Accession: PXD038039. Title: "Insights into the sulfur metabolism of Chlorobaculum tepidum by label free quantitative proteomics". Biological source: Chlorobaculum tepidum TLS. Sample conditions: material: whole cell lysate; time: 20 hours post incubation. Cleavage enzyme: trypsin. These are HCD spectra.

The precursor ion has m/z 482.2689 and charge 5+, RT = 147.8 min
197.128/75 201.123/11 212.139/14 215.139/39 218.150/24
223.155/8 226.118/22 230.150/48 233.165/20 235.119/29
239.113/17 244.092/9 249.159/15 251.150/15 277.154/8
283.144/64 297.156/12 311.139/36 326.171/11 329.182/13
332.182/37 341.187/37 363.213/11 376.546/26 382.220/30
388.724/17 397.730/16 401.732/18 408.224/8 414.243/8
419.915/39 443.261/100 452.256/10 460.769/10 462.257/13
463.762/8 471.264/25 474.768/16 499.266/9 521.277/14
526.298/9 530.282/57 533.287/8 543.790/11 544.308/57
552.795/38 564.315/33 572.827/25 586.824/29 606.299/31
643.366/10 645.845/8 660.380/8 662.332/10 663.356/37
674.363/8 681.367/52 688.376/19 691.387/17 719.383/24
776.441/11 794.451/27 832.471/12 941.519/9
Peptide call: EITKPHKQDLLYFLHTPQAK, probability 90%
PTMs: none | Chemical formula: C112H175N29O30 | Calculated monoisotopic mass: 2406.3060 Da | Precursor error: +0.9 ppm | Explained intensity: 73% | Bond coverage: 7 of 19 | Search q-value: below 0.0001 | Stretches of unproven order: E1-L11, P17-Q18, A19-K20
Peak assignments: 201.123: y2-NH3, 212.139: internal TK-H2O, 215.139: a2, 218.150: y2, 223.155: internal LH-CO, 226.118: internal PQ, 230.150: internal TK, 235.119: internal PH, 239.113: internal HT, 244.092: internal QD, 249.159: internal LY-CO, 251.150: internal LH, 277.154: internal LY, 283.144: internal YF-CO, 297.156: internal PQA, 311.139: internal YF, 326.171: b3-H2O, 329.182: y3-NH3, 332.182: y6-H2O++, 341.187: y6++, 363.213: internal KPH, 388.724: y7-H2O++, 397.730: y7++, 443.261: y4, 462.257: y8-H2O++, 471.264: y8++, 499.266: internal FLHT, 526.298: y5-H2O, 530.282: b9-H2O++, 543.790: y9-H2O++, 544.308: y5, 552.795: y9++, 586.824: b10-H2O++, 606.299: internal PHKQD, 643.366: b11-H2O++, 663.356: y6-H2O, 681.367: y6, 688.376: b6-H2O, 719.383: internal PHKQDL, 776.441: y7-H2O, 794.451: y7, 941.519: y8